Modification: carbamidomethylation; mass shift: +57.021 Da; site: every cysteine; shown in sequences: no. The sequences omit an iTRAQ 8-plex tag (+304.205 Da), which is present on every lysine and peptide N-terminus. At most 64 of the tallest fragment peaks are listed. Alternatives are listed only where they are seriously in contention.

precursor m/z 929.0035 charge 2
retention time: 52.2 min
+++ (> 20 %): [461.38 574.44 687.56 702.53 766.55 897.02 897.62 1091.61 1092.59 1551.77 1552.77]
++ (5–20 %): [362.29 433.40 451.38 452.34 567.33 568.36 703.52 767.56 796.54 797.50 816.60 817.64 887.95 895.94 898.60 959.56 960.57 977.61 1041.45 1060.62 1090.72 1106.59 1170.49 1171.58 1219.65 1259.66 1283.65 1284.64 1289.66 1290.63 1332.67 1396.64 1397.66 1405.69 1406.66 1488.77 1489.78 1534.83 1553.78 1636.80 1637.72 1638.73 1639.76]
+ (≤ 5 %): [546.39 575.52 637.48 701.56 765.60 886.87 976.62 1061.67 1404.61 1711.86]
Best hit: GVLIECDPAM[Oxidation]K [99%]
Elemental formula: C66[13C]14H137N19[15N]2O24S2
Precursor error: -3.9 ppm
Cleavages seen: 9 of 10
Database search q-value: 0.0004
Protein: General transcription and DNA repair factor IIH subunit TFB5 (Gtf2h5, A6KP01)
Residues whose order the peaks leave open: P8-A9
Identified fragments:
451.38 y1 +K
766.55 y4 +PAM[Oxidation]
1041.45 y6 +CD
1170.49 y7 +E
1283.65 y8 +I
1396.64 y9 +L
362.29 b1 +G
461.38 b2 +V
574.44 b3 +L
687.56 b4 +I
816.60 b5 +E
976.62 b6 +C
1091.61 b7 +D
1259.66 b9 +PA
1406.66 b10 +M[Oxidation]
546.39 a3
433.40 a2 or y1-H2O
452.34 y1 isotope
575.52 b3 isotope
767.56 y4 isotope
817.64 b5 isotope
1092.59 b7 isotope
1171.58 y7 isotope
1284.64 y8 isotope
1397.66 y9 isotope

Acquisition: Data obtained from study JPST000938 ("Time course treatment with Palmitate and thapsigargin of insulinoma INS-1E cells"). Sample source (organism): Rattus rattus. Experimental condition: material: INS-1E insulinoma cells; strain: INS-1E. Peptides were generated by digestion with trypsin. Spectra from LTQ Orbitrap Velos, fragmentation method CID. Fragment tolerance: 0.5 m/z.